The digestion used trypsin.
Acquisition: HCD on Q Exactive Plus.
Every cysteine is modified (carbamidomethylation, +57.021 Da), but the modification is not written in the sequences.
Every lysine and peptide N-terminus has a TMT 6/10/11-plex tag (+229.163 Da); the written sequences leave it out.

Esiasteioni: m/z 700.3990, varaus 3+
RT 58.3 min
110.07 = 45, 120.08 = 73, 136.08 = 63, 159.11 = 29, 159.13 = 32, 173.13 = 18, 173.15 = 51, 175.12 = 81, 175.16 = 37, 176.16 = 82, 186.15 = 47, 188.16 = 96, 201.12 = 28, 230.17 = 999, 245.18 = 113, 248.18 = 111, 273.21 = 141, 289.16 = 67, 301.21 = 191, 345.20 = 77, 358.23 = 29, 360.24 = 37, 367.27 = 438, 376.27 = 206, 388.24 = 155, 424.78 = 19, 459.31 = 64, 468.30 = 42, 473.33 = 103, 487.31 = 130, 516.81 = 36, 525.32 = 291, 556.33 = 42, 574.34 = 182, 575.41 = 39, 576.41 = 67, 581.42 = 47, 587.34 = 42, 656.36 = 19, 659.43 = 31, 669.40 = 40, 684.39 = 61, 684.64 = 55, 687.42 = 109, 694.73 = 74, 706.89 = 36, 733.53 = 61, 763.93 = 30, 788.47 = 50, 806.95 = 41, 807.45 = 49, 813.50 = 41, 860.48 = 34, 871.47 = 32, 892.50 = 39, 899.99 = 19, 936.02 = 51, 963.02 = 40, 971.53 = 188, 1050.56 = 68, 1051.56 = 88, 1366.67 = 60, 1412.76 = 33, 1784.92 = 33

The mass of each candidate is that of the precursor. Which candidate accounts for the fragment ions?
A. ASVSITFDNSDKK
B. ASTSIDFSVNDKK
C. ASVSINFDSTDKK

Best fit: A
Compare the matched b and y ions: 19 for A, 8 for B and 14 for C.

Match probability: 0.99
Peak assignments: 120.08 -> F immonium | 173.13 -> int SI-CO | 201.12 -> int SI | 230.17 -> cleaved tag | 273.21 -> a1 | 301.21 -> b1 | 360.24 -> a2 | 367.27 -> y2++ | 376.27 -> y1 | 388.24 -> b2 | 424.78 -> y3++ | 459.31 -> a3 | 468.30 -> y4++ | 487.31 -> b3 | 516.81 -> y5-NH3++ | 525.32 -> y5++ | 556.33 -> b4-H2O | 574.34 -> b4 | 656.36 -> y7++ | 659.43 -> a5 | 669.40 -> b5-H2O | 687.42 -> b5 | 694.73 -> parent-NH3+++ | 706.89 -> y8++ | 733.53 -> y2 | 788.47 -> b6 | 806.95 -> y10++ | 807.45 -> y10++ isotope | 899.99 -> y12++ | 1050.56 -> b8 | 1051.56 -> b8 isotope | 1366.67 -> b11 | 1412.76 -> y8